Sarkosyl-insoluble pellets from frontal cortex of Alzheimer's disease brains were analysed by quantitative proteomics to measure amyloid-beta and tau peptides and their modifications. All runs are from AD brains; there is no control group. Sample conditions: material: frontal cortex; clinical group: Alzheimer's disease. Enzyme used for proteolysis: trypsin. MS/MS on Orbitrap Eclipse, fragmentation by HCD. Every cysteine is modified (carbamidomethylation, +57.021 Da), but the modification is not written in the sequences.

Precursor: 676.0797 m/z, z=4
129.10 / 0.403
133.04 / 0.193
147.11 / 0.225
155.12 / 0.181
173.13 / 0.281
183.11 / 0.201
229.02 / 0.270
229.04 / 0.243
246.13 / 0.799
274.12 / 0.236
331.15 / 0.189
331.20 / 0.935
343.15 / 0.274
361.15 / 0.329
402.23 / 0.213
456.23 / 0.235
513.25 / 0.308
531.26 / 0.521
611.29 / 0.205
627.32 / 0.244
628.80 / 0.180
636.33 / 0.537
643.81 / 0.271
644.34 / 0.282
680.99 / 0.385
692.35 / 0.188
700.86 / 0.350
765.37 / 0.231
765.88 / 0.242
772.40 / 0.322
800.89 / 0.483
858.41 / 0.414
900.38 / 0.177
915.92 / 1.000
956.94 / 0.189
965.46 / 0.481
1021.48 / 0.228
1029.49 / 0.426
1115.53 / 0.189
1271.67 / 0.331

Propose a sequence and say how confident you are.
1. CLSIGIQVDDAEEPDKTGENKAPSK | 0.99

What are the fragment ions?
129.10 → y1-H2O
133.04 → a1
147.11 → y1
246.13 → a2
274.12 → b2
331.20 → y3
343.15 → b3-H2O
361.15 → b3
402.23 → y4
456.23 → b4-H2O
513.25 → b5-H2O
531.26 → b5
627.32 → y12-H2O^2+
636.33 → y12^2+
644.34 → b6
692.35 → y13-NH3^2+
700.86 → y13^2+
765.37 → y14^2+
765.88 → y14^2+ isotope
772.40 → b7
800.89 → y15^2+
858.41 → y16^2+
915.92 → y17^2+
956.94 → y18-NH3^2+
965.46 → y18^2+
1271.67 → y12